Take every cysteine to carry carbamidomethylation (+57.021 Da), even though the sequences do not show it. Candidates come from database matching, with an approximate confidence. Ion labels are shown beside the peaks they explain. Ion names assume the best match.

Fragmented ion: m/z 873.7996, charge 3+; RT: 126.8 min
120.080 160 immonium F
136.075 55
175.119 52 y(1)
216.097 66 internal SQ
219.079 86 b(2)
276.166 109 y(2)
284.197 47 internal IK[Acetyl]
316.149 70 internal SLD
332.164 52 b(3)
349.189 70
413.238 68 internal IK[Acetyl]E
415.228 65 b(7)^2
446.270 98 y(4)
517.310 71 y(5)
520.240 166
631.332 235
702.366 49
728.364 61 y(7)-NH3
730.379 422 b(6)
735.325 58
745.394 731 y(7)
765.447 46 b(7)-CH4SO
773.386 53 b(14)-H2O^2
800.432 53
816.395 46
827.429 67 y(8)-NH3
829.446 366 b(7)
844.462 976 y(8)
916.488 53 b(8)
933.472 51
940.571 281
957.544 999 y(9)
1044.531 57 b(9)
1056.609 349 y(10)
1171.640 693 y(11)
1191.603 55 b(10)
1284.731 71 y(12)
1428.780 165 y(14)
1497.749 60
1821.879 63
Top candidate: AM[Oxidation]IK[Acetyl]EVVSQFGSLDVLVNNAGITR, leaning, 75%
Observed mass: 2618.377 Da

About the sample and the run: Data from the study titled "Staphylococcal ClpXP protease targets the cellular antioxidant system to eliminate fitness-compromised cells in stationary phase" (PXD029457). Sample source (organism): Staphylococcus aureus. Digested with trypsin. Instrument for these spectra: Orbitrap Fusion Lumos.